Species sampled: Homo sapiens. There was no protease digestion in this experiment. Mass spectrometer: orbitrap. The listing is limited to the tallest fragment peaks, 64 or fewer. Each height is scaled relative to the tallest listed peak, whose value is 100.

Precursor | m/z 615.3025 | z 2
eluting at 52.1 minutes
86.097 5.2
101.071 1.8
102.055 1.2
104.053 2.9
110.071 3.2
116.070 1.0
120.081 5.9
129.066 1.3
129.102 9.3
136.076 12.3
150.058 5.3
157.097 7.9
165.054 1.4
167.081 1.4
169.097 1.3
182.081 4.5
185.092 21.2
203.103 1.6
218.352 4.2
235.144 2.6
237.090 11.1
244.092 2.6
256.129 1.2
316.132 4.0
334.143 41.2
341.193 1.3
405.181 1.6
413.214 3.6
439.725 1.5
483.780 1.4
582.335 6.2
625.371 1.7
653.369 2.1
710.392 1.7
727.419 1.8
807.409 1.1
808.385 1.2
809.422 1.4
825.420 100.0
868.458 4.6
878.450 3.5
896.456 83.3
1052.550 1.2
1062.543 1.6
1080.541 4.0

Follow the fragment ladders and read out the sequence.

For the precursor at m/z 615.3025 in charge state 2+, the neutral mass is 1228.590 Da.

y series (read from the C-terminus; start 19.018, water plus a proton):
y1 150.058: +131.040 = M
y2 237.090: +87.032 = S
y3 334.143: +97.053 = P
y4 405.181: +71.038 = A
Step from the last y ion to MH+: 824.42 = residues left unassigned

The b ions, taken from the N-terminus, build up from a proton (1.007):
b2 185.092: +184.085 = possibly P + S
b3 341.193: +156.101 = R
b5 582.335: +241.142 = possibly L/I + Q
b6 653.369: +71.034 = A
b7 710.392: +57.023 = G
b8 825.420: +115.028 = D
b9 896.456: +71.036 = A
b11 1080.541: +184.085 = possibly P + S
Delta (MH+ - H2O - last b): 131.05 = M

Combined: [gap 184.085]R[gap 241.142]AGDAPSM. These steps give only the mass of each gap.

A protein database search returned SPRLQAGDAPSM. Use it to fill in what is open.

184.085 Da is SP, whose residues add up to 184.085.
241.142 Da is LQ, whose residues add up to 241.143.
The peptide's calculated mass is 1228.587 Da.

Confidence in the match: 99%
Ion assignments: {"imm. L/I": 86.097, "imm. Q": 101.071, "imm. M": 104.053, "internal AG": 129.066, "y(1)": 150.058, "a(2)": 157.097, "b(2)-H2O": 167.081, "internal AP": 169.097, "b(2)": 185.092, "y(2)": 237.090, "internal AGD": 244.092, "internal APS": 256.129, "y(3)-H2O": 316.132, "y(3)": 334.143, "b(3)": 341.193, "y(4)": 405.181, "b(8)++": 413.214, "b(9)-H2O++": 439.725, "b(5)": 582.335, "b(6)": 653.369, "b(7)": 710.392, "b(8)-H2O": 807.409, "b(8)": 825.420, "a(9)": 868.458, "b(9)-H2O": 878.450, "b(9)": 896.456, "a(11)": 1052.550, "b(11)": 1080.541}